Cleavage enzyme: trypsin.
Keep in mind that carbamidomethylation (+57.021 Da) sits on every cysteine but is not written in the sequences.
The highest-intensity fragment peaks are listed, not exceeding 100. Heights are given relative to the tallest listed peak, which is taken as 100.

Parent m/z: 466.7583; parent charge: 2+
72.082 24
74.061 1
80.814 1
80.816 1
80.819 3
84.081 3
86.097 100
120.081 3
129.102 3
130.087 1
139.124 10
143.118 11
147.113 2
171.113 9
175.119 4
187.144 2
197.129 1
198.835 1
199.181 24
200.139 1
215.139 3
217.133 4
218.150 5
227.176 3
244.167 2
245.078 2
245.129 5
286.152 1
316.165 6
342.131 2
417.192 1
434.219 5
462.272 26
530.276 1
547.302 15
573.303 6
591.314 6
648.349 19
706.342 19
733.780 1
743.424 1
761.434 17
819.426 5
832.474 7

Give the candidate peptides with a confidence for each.
LLDEPFAK
Estimated confidence: 0.99

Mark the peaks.
147.113 y1, 218.150 y2, 462.272 y4, 591.314 y5, 706.342 y6, 819.426 y7, 227.176 b2, 129.102 y1-H2O, 130.087 y1-NH3, 200.139 y2-H2O, 573.303 y5-H2O, 199.181 a2, 217.133 int(PF-CO), 245.078 int(DE), 245.129 int(PF), 316.165 int(PFA), 342.131 int(DEP), 84.081 imm K-NH3, 86.097 imm L/I, 120.081 imm F
Probable second peptide in the scan: VALTLMQR/2 at m/z 466.27, with 171.113 b2, 175.119 y1, 434.219 y3, 547.302 y4, 648.349 y5, 761.434 y6, 832.474 y7